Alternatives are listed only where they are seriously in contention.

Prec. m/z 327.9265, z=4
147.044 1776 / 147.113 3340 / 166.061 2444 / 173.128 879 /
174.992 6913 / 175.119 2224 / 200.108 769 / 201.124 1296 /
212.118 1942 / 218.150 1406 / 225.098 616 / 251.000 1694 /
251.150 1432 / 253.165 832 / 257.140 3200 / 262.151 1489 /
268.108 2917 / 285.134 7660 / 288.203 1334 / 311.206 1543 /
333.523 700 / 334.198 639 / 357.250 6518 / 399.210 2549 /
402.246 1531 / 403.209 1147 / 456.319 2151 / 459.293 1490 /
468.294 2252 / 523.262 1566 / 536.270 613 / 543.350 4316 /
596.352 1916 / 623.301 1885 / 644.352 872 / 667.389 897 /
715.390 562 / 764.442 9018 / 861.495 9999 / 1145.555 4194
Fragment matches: 147.113 is y1; 201.124 is y2-NH3; 218.150 is y2; 333.523 is y9+++; 334.198 is y6++; 403.209 is int. HPPA; 459.293 is y4; 596.352 is y5; 644.352 is int. PPAHLQ; 667.389 is y6; 764.442 is y7; 861.495 is y8; 1145.555 is b10-NH3
Best hit: YFHPPAHLQAK
Probability correct: 0.99
Intensity explained: 37%
Backbone bonds with an ion: 8 of 10
Observed mass: 1307.677 Da
Residues the ladder does not order: Y1-F2, L8-Q9

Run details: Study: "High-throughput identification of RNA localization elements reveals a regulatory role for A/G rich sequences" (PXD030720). Derived from Mus musculus. Desthiobiotinylated in vitro transcribed RNA probes on streptavidin beads incubated with differentiated CAD or N2a cell lysate; eluates TCA-precipitated, microwave-assisted trypsin digestion; nanoAcquity UPLC with Q Exactive, HCD; MaxQuant label-free. Digestion: trypsin. Instrument of acquisition: Q Exactive HF. Processing: isotope clusters collapsed and converted to charge 1; other peaks left as measured.